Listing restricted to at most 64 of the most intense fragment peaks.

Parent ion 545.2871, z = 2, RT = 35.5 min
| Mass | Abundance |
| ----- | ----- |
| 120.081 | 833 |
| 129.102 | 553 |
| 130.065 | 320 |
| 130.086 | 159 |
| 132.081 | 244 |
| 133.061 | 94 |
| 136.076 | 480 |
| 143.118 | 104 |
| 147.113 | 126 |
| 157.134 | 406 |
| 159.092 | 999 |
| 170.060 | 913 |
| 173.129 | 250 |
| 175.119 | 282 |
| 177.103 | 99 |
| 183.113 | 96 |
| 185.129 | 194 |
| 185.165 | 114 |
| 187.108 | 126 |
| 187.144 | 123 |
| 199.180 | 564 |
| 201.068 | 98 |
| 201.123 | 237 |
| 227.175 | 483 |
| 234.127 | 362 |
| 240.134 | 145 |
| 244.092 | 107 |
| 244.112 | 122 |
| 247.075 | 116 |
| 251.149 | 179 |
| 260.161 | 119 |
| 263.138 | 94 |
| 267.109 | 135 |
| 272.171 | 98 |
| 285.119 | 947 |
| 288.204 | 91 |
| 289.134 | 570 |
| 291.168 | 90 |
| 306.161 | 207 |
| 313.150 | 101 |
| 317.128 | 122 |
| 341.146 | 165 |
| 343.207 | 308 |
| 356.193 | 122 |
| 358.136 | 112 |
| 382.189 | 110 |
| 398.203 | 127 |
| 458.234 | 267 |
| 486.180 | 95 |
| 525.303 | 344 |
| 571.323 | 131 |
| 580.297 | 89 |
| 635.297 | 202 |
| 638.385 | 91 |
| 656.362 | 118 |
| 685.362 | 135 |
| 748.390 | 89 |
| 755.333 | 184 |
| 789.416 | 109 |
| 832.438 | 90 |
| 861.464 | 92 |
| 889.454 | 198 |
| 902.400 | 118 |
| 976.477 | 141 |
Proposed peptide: LSGFNIDAPR (confidence 0.99)
PTMs: none
Theoretical neutral mass: 1088.5615 Da
Precursor mass error: -1.7 ppm
Bonds covered: 9 of 9
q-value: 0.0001
Protein match: Sideroflexin-2 (Sfxn2, Q925N2)
Residues: 5-14
Protein's organism: Mus musculus
Precursor neutral mass: 1088.560 Da
Specificity: one end was not made by the enzyme
Order taken from the database: none
Marked peaks: 120.081 imm. F; 173.129 a2; 175.119 y1; 183.113 b2-H2O; 201.123 b2; 240.134 b3-H2O; 272.171 y2; 343.207 y3; 458.234 y4; 571.323 y5; 685.362 y6; 832.438 y7; 889.454 y8; 976.477 y9

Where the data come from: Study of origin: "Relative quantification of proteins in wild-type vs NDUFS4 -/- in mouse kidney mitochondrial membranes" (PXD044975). The biological source of the sample is Mus musculus. Experimental condition: material: kidney mitochondrial membranes; genotype: Ndufs4 knockout (-/-); health: Leigh syndrome model; time: age 4-5 weeks. The enzyme used for digestion was trypsin. The measurements used Q Exactive HF as the mass spectrometer and HCD for fragmentation.